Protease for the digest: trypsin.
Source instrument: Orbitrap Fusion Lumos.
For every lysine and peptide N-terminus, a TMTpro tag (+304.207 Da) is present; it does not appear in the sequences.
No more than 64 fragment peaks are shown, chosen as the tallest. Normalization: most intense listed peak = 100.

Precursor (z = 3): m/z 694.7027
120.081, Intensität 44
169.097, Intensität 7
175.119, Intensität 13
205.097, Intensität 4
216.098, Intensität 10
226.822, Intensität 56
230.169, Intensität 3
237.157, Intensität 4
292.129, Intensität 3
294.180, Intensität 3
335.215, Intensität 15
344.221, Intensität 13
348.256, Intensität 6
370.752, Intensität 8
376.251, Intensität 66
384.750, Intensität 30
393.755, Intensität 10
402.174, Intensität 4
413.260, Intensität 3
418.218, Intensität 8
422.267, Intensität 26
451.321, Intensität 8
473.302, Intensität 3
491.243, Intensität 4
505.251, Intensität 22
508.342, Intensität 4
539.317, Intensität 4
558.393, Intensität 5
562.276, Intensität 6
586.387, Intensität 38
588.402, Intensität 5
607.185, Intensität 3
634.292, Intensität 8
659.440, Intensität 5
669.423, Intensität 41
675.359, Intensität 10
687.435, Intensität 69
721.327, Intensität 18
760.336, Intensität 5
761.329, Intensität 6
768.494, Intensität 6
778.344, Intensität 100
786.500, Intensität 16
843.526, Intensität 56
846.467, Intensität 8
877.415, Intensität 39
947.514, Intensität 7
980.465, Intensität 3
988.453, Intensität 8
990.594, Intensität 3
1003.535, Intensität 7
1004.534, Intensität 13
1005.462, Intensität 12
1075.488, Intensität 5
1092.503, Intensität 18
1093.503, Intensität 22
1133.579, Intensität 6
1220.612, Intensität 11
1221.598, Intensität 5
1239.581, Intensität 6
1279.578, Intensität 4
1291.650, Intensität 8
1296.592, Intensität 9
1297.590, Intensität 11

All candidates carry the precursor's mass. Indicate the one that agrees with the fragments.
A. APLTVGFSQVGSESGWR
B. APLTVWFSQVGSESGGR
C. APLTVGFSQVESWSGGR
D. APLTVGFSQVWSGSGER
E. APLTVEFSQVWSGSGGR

A, which is APLTVGFSQVGSESGWR. Count of matched b and y ions: 18 for A, 7 for B, 15 for C, 14 for D and 7 for E.

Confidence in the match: near certain, 99%
Ions assigned: 175.12 = y_1; 418.22 = y_3; 505.25 = y_4; 634.29 = y_5; 721.33 = y_6; 778.34 = y_7; 877.42 = y_8; 1005.46 = y_9; 1092.50 = y_10; 1239.58 = y_11; 1296.59 = y_12; 376.25 = b_1; 473.30 = b_2; 586.39 = b_3; 687.44 = b_4; 786.50 = b_5; 843.53 = b_6; 990.59 = b_7; 760.34 = y_7-H2O; 988.45 = y_9-NH3; 1075.49 = y_10-NH3; 1279.58 = y_12-NH3; 669.42 = b_4-H2O; 768.49 = b_5-H2O; 348.26 = a_1; 558.39 = a_3; 659.44 = a_4; 205.10 = int. GF; 216.10 = int. SQ; 292.13 = int. GFS; 120.08 = imm. F; 1093.50 = y_10 iso1; 1297.59 = y_12 iso1